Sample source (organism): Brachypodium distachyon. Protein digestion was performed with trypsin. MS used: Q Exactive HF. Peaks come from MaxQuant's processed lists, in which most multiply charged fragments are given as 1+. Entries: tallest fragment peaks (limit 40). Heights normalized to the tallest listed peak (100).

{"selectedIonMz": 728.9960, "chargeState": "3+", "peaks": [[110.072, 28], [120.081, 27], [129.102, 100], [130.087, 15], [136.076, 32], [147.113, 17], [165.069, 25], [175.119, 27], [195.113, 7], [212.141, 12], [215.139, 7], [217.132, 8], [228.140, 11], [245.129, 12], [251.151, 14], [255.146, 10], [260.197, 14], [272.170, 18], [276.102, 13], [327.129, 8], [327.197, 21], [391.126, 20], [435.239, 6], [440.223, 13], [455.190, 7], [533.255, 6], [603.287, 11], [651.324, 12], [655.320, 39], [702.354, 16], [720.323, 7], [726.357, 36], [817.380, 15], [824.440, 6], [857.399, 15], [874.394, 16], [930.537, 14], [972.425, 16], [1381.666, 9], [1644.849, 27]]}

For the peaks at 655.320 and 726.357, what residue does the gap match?
Peak-to-peak difference 71.037; matches alanine (A), residue mass 71.037.

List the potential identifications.
ARPDYVDGPGGQDMAGYYPR (high)

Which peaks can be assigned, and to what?
655.320: y(5), 726.357: y(6), 136.076: immonium Y, 175.119: y(1), 272.170: y(2), 702.354: b(6), 874.394: b(8), 972.425: y(8), 857.399: y(7), 817.380: b(7), 440.223: b(4), 603.287: b(5), 255.146: y(2)-NH3, 327.129: int(DGPG), 455.190: int(AGYY), 435.239: y(3)

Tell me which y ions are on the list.
y1, y2, y3, y5, y6, y7 and y8.